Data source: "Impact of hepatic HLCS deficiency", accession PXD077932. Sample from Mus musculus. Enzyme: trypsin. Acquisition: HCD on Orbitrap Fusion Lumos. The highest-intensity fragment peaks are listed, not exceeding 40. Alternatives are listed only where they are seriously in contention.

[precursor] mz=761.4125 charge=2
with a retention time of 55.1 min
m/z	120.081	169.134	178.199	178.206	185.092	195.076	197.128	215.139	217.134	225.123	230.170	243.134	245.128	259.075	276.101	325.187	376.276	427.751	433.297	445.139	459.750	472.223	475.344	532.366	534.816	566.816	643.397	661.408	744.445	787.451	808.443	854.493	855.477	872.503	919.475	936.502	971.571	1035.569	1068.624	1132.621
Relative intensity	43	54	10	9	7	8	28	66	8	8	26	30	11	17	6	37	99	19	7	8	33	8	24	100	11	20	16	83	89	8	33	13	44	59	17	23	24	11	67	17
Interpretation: ELFPVQM(ox)EGVK(tmt)
Match confidence: confident, 99%
Next best: none
Calculated monoisotopic mass: 1520.8112 Da
Explained intensity: 87%
Bonds covered: 9 of 10
Protein: Mitochondrial import receptor subunit TOM40 homolog (Tomm40, Q9QYA2)
Residues: 92-102
Residues whose order the peaks leave open: E1-L2
Annotated peaks: 120.08: F immonium, 169.13: int PV-CO, 197.13: int PV, 215.14: a2, 217.13: int FP-CO, 225.12: b2-H2O, 230.17: tag ion, 243.13: b2, 245.13: int FP, 276.10: int QM(ox), 325.19: int PVQ, 376.28: y1, 459.75: y6-H2O++, 472.22: int PVQM(ox), 475.34: y2, 532.37: y3, 534.82: y8-CH4SO++, 566.82: y8++, 643.40: y4-H2O, 661.41: y4, 744.45: y5-CH4SO, 808.44: y5, 872.50: y6-CH4SO, 919.48: y6-NH3, 936.50: y6, 971.57: y7-CH4SO, 1035.57: y7, 1068.62: y8-CH4SO, 1132.62: y8